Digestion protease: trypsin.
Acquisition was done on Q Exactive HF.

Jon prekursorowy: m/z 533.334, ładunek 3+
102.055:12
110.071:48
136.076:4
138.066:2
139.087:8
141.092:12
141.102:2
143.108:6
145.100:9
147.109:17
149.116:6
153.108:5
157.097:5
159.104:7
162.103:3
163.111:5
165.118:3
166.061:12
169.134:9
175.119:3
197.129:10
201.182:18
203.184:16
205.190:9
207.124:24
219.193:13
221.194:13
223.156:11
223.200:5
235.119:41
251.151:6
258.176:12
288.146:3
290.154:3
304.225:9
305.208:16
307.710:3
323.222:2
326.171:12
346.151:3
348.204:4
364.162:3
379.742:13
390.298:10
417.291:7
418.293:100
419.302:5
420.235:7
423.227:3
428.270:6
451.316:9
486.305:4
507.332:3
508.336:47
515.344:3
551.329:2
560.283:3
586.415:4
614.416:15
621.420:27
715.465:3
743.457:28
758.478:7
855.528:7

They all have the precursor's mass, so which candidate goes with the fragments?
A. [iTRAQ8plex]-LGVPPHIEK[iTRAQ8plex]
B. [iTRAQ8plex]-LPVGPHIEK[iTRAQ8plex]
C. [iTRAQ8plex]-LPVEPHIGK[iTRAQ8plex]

Answer C: [iTRAQ8plex]-LPVEPHIGK[iTRAQ8plex]. The b and y ion matches total 2 for A, 4 for B and 11 for C.

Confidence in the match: very likely
Next best: [iTRAQ8plex]-LPVEPHLGK[iTRAQ8plex] (long shot)
Peaks accounted for for the leading candidate:
mz,ion
418.293,b1
110.071,H immonium
508.336,y2
235.119,int(PH)
743.457,b4
621.420,y3
207.124,int(PH-CO)
305.208,tag ion
614.416,b3
379.742,y4^2+
326.171,int(PVE)
102.055,E immonium
223.156,int(HI-CO)
390.298,a1
197.129,int(PV)
451.316,y1
169.134,int(PV-CO)
855.528,y5
758.478,y4
428.270,y5^2+
251.151,int(HI)
586.415,a3
348.204,int(PHI)
715.465,a4
515.344,b2
560.283,int(PVEPH)
364.162,int(EPH)
346.151,int(EPH-H2O)